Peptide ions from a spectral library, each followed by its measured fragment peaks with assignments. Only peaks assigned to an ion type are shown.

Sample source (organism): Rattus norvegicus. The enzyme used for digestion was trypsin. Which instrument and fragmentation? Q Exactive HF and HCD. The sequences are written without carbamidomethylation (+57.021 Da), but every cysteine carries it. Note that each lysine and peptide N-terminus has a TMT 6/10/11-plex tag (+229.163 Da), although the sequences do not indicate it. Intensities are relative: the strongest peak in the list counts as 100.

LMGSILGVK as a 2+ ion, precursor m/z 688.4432
-----
1033.630   24 [y8]
1000.611   9 [b8]
902.589   16 [y7]
901.541   12 [b7]
844.521   17 [b6]
731.438   19 [b5]
645.442   29 [y4]
618.348   14 [b4]
532.369   27 [y3]
474.295   15 [b2]
376.276   68 [y1]
343.255   49 [b1]
315.261   23 [a1]
230.171   100 [tag ion]
-----
Confidence: 99%

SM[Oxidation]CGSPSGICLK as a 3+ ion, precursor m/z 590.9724
-----
1009.427   20 [b8]
1003.574   8 [y7]
945.438   7 [b8-CH4SO]
819.501   10 [y5]
768.323   46 [b5]
750.319   7 [b5-H2O]
704.329   12 [b5-CH4SO]
681.297   5 [b4]
649.392   71 [y3]
502.298   6 [y7++]
489.361   56 [y2]
376.277   100 [y1]
325.201   8 [y3++]
242.115   6 [GSP internal]
230.171   56 [tag ion]
224.104   8 [GSP-H2O internal]
133.043   15 [imm(C(cam))]
-----
Confidence: 99%

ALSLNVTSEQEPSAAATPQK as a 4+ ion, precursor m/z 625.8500
-----
1401.758   8 [b11]
928.567   9 [b7]
827.523   23 [b6]
773.473   9 [y5]
728.454   65 [b5]
702.432   9 [y4]
614.410   16 [b4]
601.389   78 [y3]
541.314   9 [y9-H2O++]
504.337   23 [y2]
501.324   16 [b3]
376.276   100 [y1]
327.167   10 [TPQ internal]
301.198   40 [y3++]
230.171   44 [tag ion]
102.056   16 [imm(E)]
101.071   11 [imm(Q)]
-----
Confidence: 99%

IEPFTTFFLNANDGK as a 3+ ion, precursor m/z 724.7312
-----
1325.719   3 [b9]
1212.641   12 [b8]
1065.587   18 [b7]
1047.566   3 [b7-H2O]
1037.589   3 [a7]
960.529   6 [y7]
943.498   6 [y7-NH3]
918.515   18 [b6]
900.508   23 [b6-H2O]
847.448   20 [y6]
830.422   11 [y6-NH3]
817.467   7 [b5]
733.406   15 [y5]
716.421   9 [b4]
662.370   24 [y4]
645.343   5 [y4-NH3]
569.348   4 [b3]
548.324   18 [y3]
472.300   16 [b2]
433.299   39 [y2]
376.276   19 [y1]
343.254   3 [b1]
230.171   19 [tag ion]
228.133   5 [LN internal]
186.088   4 [NA internal]
120.081   100 [imm(F)]
-----
Confidence: 99%

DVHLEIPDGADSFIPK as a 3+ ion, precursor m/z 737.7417
-----
936.542   21 [b6]
935.530   8 [y6]
823.453   33 [b5]
730.866   7 [b12-H2O++]
694.409   8 [b4]
586.412   12 [y3]
581.324   14 [b3]
473.329   100 [y2]
468.773   6 [b6++]
456.176   13 [PDGAD internal]
412.229   32 [b5++]
376.277   49 [y1]
291.167   13 [b3++]
230.171   84 [tag ion]
120.081   8 [imm(F)]
-----
Confidence: 99%